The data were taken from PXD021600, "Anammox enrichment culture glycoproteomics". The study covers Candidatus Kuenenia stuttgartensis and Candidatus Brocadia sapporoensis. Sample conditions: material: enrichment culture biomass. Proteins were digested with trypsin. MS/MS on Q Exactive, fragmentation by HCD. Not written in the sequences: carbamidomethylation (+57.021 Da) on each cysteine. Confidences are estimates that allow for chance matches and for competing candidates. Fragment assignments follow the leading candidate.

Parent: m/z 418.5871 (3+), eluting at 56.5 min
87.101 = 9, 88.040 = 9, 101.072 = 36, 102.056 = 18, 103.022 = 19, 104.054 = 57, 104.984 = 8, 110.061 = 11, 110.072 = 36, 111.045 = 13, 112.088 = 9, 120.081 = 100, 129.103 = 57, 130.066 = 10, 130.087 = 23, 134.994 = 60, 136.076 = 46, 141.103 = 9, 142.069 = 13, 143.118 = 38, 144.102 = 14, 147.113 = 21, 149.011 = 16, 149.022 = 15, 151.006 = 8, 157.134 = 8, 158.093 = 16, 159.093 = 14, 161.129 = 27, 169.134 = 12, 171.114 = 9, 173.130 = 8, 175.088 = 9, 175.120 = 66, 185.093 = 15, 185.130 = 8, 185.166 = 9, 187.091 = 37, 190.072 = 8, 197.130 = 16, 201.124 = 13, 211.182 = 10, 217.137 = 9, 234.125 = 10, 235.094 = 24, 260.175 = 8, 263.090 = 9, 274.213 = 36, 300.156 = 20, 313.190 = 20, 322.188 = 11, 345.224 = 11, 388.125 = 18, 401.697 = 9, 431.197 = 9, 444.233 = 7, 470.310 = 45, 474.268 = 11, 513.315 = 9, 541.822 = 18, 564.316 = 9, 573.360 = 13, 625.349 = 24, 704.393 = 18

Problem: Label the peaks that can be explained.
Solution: 175.120 -> y1, 470.310 -> y4, 185.130 -> b2, 313.190 -> b3, 444.233 -> b4, 158.093 -> y1-NH3, 157.134 -> a2, 101.072 -> imm. Q, 104.054 -> imm. M, 112.088 -> imm. R-NH3

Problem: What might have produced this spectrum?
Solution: IAQMVIQPVVR
ID confidence: 0.95